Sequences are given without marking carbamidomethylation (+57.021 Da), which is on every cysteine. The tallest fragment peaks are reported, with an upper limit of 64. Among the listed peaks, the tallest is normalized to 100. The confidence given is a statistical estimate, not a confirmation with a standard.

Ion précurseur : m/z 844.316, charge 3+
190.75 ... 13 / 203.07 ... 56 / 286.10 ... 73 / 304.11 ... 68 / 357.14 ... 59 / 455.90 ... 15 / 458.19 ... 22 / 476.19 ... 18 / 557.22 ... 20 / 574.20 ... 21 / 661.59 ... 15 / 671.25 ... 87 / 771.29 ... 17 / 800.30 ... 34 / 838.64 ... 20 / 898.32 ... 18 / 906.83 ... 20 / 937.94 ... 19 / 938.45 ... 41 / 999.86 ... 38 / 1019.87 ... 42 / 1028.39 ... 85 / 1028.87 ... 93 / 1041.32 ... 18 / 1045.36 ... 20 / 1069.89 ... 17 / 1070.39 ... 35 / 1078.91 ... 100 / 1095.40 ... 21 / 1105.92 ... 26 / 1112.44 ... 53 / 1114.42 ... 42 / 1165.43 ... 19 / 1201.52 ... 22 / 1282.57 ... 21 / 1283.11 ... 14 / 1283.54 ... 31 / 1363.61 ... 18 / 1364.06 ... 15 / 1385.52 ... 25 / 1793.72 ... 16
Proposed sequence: SDTATGGECSSHDNPSQEPHGCSN
Probability: 90%
Could also be: none
Modifications: only the fixed ones | Molecular formula: C95H143N33O45S2 | Monoisotopic mass: 2529.9357 Da | Matched intensity: 68% | Bond coverage: 10 of 23 | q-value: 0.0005 | Protein's organism: Cricetulus griseus | Precursor neutral mass: 2529.926 Da | Termini: one end was not made by the enzyme | Order not shown by the fragments: S1-D2, G7-E8, C9-N14, P15-Q17, H20-N24
Peak identities:
190.75 ... 13 "none" / 203.07 ... 56 "b2" / 286.10 ... 73 "b3-H2O" / 304.11 ... 68 "b3" / 357.14 ... 59 "b4-H2O" / 455.90 ... 15 "none" / 458.19 ... 22 "b5-H2O" / 476.19 ... 18 "b5" / 557.22 ... 20 "none" / 574.20 ... 21 "y5" / 661.59 ... 15 "none" / 671.25 ... 87 "y6" / 771.29 ... 17 "none" / 800.30 ... 34 "y7" / 838.64 ... 20 "precursor-NH3+++" / 898.32 ... 18 "y16-NH3++" / 906.83 ... 20 "y16++" / 937.94 ... 19 "none" / 938.45 ... 41 "none" / 999.86 ... 38 "y18++" / 1019.87 ... 42 "y19-NH3++" / 1028.39 ... 85 "y19++" / 1028.87 ... 93 "none" / 1041.32 ... 18 "none" / 1045.36 ... 20 "none" / 1069.89 ... 17 "y20-H2O++" / 1070.39 ... 35 "y20-NH3++" / 1078.91 ... 100 "y20++" / 1095.40 ... 21 "y10-NH3" / 1105.92 ... 26 "y21-NH3++" / 1112.44 ... 53 "y10" / 1114.42 ... 42 "y21++" / 1165.43 ... 19 "none" / 1201.52 ... 22 "none" / 1282.57 ... 21 "none" / 1283.11 ... 14 "none" / 1283.54 ... 31 "none" / 1363.61 ... 18 "none" / 1364.06 ... 15 "none" / 1385.52 ... 25 "none" / 1793.72 ... 16 "none"

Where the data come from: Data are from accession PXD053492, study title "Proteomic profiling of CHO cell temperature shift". Source organism: Cricetulus griseus. Sample details: strain: CHO-K1 (monoclonal antibody producing); material: cells; medium: SFM-II; treatment: temperature shift to 31 °C. Proteins were subjected to digestion with trypsin. Instrument: Orbitrap Eclipse (fragmentation by HCD).